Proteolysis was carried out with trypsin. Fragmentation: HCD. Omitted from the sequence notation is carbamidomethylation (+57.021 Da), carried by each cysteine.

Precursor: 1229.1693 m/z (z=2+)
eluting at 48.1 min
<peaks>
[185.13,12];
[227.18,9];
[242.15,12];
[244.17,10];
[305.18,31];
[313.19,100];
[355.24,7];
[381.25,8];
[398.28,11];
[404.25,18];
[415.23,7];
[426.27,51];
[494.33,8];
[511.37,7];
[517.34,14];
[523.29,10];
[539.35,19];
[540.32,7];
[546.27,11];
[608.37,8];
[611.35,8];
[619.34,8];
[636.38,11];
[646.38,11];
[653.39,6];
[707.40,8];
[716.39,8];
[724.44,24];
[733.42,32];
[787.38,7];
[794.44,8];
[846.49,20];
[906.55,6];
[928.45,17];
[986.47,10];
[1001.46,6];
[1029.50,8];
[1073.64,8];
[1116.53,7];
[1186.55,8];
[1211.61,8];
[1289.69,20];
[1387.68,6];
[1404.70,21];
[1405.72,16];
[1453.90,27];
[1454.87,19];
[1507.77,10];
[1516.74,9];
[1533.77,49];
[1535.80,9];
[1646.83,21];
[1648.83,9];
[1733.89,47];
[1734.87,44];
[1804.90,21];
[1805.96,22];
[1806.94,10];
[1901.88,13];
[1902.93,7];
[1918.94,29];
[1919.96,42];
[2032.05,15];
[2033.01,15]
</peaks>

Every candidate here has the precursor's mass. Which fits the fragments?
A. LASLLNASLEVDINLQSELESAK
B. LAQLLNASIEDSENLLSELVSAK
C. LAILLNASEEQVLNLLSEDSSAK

Candidate B.

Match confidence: 0.90
Matched peaks:
mz,ion
185.13,b2
227.18,internal-LL
242.15,internal-QL
305.18,y3
313.19,b3
355.24,internal-QLL
398.28,a4
404.25,y4
426.27,b4
517.34,y5
539.35,b5
636.38,b6-NH3
646.38,y6
653.39,b6
707.40,b7-NH3
716.39,y7-NH3
724.44,b7
733.42,y7
794.44,b8-NH3
846.49,y8
906.55,b9-H2O
1289.69,y12
1387.68,y13-NH3
1404.70,y13
1516.74,y14-NH3
1533.77,y14
1646.83,y15
1733.89,y16
1804.90,y17
1918.94,y18
2032.05,y19